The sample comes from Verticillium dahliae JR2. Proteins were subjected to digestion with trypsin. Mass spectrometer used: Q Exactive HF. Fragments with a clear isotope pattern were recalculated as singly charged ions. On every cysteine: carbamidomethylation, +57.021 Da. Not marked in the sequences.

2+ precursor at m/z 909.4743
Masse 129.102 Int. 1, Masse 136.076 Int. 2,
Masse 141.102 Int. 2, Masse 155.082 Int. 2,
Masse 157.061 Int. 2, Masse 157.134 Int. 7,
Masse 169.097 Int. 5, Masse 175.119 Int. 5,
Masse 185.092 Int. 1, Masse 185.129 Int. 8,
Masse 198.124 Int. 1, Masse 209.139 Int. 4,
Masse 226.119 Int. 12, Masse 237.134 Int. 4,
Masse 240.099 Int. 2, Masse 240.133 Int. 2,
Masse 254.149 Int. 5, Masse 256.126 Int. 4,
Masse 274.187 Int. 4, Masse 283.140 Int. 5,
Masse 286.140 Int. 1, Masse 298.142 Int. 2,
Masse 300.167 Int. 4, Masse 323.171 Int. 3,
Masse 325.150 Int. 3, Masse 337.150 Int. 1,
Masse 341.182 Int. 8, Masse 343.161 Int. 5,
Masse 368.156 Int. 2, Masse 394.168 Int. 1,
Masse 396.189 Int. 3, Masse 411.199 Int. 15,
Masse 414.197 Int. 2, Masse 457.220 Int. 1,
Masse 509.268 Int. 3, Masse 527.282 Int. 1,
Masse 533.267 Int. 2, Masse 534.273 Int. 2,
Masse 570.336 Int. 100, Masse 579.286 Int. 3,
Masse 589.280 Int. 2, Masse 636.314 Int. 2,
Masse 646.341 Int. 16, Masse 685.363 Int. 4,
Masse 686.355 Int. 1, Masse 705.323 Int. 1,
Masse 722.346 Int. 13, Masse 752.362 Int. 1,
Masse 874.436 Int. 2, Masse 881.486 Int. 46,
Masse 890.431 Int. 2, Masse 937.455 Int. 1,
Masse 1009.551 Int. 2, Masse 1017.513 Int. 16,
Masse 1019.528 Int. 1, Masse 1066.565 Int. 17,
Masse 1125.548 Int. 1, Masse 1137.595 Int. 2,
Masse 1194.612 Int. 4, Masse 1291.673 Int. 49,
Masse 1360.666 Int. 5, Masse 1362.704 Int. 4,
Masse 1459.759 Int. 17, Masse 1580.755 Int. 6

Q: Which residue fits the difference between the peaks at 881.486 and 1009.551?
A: Taking the difference yields 128.065, in agreement with glutamine (Q), residue mass 128.059.

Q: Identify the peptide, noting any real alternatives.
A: AISSPAPGAGQPVDPGAVAR (very high)

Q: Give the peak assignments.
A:
* 141.102 = internal PA-CO
* 155.082 = internal PG
* 157.134 = a2
* 169.097 = internal PA
* 175.119 = y1
* 185.092 = internal SP
* 185.129 = b2
* 198.124 = internal QP-CO
* 226.119 = internal QP
* 254.149 = b3-H2O
* 283.140 = internal GQP
* 323.171 = internal PAPG
* 341.182 = b4-H2O
* 343.161 = internal SSPA
* 411.199 = internal PGAGQ
* 509.268 = b6-H2O
* 527.282 = b6
* 570.336 = y6
* 646.341 = y14++
* 685.363 = y7
* 881.486 = y9
* 1009.551 = y10
* 1017.513 = b12-NH3
* 1066.565 = y11
* 1137.595 = y12
* 1194.612 = y13
* 1291.673 = y14
* 1362.704 = y15
* 1459.759 = y16

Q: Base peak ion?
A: The peak at m/z 570.336 is the ion y6, which here means the last 6 residues (PGAVAR), charge 1+.